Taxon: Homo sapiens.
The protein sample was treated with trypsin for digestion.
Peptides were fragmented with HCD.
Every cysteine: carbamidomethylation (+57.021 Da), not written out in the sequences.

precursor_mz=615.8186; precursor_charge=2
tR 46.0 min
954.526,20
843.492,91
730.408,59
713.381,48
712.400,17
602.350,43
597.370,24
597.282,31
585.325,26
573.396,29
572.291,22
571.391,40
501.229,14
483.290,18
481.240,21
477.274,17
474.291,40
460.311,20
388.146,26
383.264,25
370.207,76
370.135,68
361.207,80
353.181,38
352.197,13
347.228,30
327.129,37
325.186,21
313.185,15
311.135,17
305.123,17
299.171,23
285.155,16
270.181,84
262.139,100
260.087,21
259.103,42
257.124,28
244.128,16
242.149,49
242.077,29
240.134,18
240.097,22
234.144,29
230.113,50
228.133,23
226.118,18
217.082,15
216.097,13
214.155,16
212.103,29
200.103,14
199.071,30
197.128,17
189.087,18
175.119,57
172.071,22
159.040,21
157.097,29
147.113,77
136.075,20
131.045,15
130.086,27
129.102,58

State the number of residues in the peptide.
Length: 10 residues.

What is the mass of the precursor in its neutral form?
That works out to 1229.623 Da: (m/z − 1.00728) × 2.

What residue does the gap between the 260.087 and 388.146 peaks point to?
The spacing of 128.059 matches glutamine (Q), whose residue mass is 128.059.

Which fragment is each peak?
y1-H2O 129.102
y1-NH3 130.086
a1 131.045
y1 147.113
b1 159.040
internal TQ-H2O 212.103
internal QL-CO 214.155
internal TQ 230.113
b2-H2O 242.077
internal QL 242.149
y2-H2O 244.128
internal QQ 257.124
b2 260.087
y2 262.139
y3 361.207
b3-H2O 370.135
internal QLQ 370.207
b3 388.146
y4 474.291
y8-H2O++ 477.274
internal LQQI 483.290
b4 501.229
y5-NH3 585.325
y5 602.350
y6-H2O 712.400
y6-NH3 713.381
y6 730.408
y7 843.492
y8-NH3 954.526

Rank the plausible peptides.
1) (+43.01)-DTQLQQIVDK, 99%